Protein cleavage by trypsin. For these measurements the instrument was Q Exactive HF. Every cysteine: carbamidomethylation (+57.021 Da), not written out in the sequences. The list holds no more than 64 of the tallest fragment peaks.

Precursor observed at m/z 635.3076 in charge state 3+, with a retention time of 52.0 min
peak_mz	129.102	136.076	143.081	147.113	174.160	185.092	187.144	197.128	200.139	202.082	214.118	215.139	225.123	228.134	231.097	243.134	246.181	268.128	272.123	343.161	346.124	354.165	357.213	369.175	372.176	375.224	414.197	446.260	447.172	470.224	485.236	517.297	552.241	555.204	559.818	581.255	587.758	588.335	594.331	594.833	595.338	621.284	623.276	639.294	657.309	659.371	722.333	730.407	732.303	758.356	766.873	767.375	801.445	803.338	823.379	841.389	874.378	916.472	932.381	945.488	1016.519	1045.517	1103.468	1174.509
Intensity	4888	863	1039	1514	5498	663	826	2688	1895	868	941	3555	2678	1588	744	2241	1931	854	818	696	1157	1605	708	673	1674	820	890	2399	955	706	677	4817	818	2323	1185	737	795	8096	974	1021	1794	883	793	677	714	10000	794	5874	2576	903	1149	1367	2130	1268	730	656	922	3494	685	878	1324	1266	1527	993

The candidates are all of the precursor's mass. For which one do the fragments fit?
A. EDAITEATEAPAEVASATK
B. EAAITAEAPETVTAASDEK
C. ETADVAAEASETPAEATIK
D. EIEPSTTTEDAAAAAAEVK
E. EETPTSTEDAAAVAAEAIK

D, i.e. EIEPSTTTEDAAAAAAEVK. Matched ions (b and y): 1 for A, 2 for B, 2 for C, 18 for D and 1 for E.

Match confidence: 0.99
Explained peaks:
147.11 y1
246.18 y2
375.22 y3
446.26 y4
517.30 y5
588.34 y6
659.37 y7
730.41 y8
801.45 y9
916.47 y10
1045.52 y11
766.87 y16 2+
243.13 b2
372.18 b3
657.31 b6
758.36 b7
1103.47 b10
1174.51 b11
129.10 y1-H2O
357.21 y3-H2O
225.12 b2-H2O
354.17 b3-H2O
639.29 b6-H2O
841.39 b8-H2O
215.14 a2
143.08 int AA
185.09 int PS
214.12 int AAA
231.10 int TE
272.12 int AAE
343.16 int AAAE
346.12 int TED
447.17 int TTED
767.38 y16 2+ M+1